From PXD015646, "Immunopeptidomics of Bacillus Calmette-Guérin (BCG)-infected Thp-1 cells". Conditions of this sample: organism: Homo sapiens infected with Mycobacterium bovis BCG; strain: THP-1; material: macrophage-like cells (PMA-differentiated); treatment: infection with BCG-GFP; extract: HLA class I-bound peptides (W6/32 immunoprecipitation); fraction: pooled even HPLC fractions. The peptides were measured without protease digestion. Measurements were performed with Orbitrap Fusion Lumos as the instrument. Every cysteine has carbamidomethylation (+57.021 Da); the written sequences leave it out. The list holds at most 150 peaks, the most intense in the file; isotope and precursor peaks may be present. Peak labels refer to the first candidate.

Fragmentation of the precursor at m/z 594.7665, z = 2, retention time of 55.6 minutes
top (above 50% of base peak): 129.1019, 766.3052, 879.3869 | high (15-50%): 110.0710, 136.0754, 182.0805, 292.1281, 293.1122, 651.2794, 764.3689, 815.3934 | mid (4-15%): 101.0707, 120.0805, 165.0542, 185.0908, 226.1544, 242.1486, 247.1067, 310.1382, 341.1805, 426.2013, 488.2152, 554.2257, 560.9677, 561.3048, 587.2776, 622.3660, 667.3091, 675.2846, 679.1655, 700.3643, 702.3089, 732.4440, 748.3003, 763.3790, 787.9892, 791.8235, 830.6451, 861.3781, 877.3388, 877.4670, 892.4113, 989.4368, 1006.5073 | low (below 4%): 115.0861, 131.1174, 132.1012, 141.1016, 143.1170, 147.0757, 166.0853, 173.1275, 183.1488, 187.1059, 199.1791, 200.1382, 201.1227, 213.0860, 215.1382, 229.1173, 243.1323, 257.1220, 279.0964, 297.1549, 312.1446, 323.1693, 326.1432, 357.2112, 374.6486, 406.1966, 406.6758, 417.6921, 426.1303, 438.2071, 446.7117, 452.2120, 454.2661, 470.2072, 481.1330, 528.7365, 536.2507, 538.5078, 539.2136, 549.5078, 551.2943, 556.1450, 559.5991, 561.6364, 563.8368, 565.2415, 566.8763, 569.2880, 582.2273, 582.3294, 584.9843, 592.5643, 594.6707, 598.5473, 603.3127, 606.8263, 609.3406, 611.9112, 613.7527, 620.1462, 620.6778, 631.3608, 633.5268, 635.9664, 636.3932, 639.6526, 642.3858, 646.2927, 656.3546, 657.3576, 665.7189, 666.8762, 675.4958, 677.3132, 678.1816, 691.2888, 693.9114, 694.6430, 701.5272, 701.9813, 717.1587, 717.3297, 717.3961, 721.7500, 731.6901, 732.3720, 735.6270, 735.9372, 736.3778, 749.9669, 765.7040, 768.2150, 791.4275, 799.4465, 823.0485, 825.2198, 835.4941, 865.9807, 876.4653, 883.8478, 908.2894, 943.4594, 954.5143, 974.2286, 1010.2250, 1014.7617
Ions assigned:
766.31 b6
879.39 b7
651.28 b5
182.08 y1
136.08 imm. Y
293.11 y2-NH3
815.39 b7-CH4SO
292.13 y2-H2O
101.07 imm. Q
226.15 int. PK
341.18 b3
310.14 y2
554.23 int. KM(+15.99)YD
748.30 b6-H2O
702.31 b6-CH4SO
861.38 b7-H2O
242.15 int. LQ
185.09 a2
488.22 b4
587.28 b5-CH4SO
989.44 b8-H2O
528.74 y8-NH3 2+
426.13 int. M(+15.99)YD
213.09 b2
229.12 int. DL
201.12 int. DL-CO
326.14 b5 2+
406.20 y3-NH3
536.25 int. PKM(+15.99)Y
323.17 b3-H2O
470.21 b4-H2O
539.21 int. M(+15.99)YDL
279.10 int. YD
374.65 b6-H2O 2+
Rank 1: DPKM(+15.99)YDLQY
Estimated probability: 99%
Competing matches: -
PTMs: oxidation on M4
Elemental formula: C53H77N11O18S
Explained intensity: 48%
Bonds covered: 7 of 8
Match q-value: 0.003
Measured neutral mass: 1187.518 Da
Order taken from the database: D1-P2